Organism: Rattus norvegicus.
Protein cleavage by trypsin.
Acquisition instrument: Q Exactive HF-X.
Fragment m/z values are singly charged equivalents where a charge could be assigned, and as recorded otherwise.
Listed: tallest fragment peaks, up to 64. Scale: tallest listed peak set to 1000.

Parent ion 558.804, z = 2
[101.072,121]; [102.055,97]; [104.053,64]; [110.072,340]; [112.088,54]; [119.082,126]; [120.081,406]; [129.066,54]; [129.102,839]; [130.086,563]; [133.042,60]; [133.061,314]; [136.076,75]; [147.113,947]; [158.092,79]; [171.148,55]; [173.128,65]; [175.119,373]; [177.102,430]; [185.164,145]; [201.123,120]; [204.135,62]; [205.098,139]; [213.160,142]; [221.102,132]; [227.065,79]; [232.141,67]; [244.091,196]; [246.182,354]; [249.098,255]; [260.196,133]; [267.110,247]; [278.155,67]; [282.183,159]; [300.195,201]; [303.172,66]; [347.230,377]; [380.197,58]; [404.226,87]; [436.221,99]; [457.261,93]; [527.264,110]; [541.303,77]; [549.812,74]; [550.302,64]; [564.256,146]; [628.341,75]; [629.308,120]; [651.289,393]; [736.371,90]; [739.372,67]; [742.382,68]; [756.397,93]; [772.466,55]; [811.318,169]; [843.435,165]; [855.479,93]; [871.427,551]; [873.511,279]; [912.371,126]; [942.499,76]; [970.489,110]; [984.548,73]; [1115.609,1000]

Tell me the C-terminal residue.
Lysine, symbol K.

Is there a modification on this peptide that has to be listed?
No modifications to list.

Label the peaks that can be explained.
147.113 = y1, 246.182 = y2, 772.466 = y6, 873.511 = y7, 244.091 = b2, 629.308 = b5, 742.382 = b6, 871.427 = b7, 436.221 = b7++, 970.489 = b8, 129.102 = y1-H2O, 130.086 = y1-NH3, 984.548 = y8-NH3, 227.065 = b2-NH3, 843.435 = a7, 942.499 = a8, 101.072 = Imm-Q, 102.055 = Imm-E, 112.088 = Imm-R-NH3

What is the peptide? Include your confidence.
  DQTQRLEVK | 99%